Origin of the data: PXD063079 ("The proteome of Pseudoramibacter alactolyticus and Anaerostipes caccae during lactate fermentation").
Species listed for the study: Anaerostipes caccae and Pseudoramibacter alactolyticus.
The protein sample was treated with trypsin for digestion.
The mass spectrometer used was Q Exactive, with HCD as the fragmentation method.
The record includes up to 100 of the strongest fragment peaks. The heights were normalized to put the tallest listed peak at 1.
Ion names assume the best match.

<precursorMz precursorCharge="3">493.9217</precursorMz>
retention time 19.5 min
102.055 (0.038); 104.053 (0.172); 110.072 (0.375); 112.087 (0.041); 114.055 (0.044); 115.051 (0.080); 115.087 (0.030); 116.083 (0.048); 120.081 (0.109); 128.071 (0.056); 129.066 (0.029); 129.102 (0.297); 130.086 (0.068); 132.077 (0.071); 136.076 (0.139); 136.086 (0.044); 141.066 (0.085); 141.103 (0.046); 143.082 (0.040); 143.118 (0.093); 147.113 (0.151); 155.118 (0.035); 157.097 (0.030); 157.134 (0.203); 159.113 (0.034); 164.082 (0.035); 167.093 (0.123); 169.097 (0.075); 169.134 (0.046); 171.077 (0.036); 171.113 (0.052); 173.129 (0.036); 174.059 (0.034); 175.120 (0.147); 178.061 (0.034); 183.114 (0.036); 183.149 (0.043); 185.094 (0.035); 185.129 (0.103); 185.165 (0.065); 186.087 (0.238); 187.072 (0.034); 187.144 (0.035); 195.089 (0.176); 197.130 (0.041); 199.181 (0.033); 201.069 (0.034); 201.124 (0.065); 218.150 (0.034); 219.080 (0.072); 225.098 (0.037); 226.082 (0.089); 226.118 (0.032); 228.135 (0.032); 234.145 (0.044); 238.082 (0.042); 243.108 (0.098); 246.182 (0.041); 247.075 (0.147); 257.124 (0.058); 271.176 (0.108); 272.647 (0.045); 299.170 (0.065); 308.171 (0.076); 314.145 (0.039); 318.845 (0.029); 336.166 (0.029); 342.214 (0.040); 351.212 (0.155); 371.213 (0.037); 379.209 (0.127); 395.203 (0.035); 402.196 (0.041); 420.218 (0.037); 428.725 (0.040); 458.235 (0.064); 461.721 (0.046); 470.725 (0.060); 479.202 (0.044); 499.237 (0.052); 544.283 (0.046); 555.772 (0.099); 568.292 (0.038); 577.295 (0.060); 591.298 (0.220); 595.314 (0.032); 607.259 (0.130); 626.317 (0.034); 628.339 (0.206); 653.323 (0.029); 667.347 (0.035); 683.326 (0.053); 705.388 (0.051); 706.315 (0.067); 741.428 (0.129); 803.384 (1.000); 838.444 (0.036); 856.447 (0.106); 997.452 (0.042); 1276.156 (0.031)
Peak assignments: 110.072 (Imm-H), 112.087 (Imm-R-NH3), 115.051 (b2), 175.120 (y1), 186.087 (b3), 228.135 (int(VGA)), 271.176 (a4), 299.170 (b4), 308.171 (int(IGH)), 379.209 (int(AIGH)), 402.196 (y8 2+), 461.721 (y9-H2O 2+), 470.725 (y9 2+), 479.202 (y4), 499.237 (y10 2+), 555.772 (y11 2+), 591.298 (y12 2+), 607.259 (y6), 653.323 (b15 2+), 803.384 (y8), 997.452 (y10)
Sequence: GGAIAIGHPVGASGC(+57.02)R
Match confidence: 99%
PTMs: carbamidomethylation on C15 | Calculated monoisotopic mass: 1478.7412 Da | Share of listed intensity explained: 37% | Bond coverage: 10 of 15 | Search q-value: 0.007 | Observed mass: 1478.743 Da | Specificity: one end was not made by the enzyme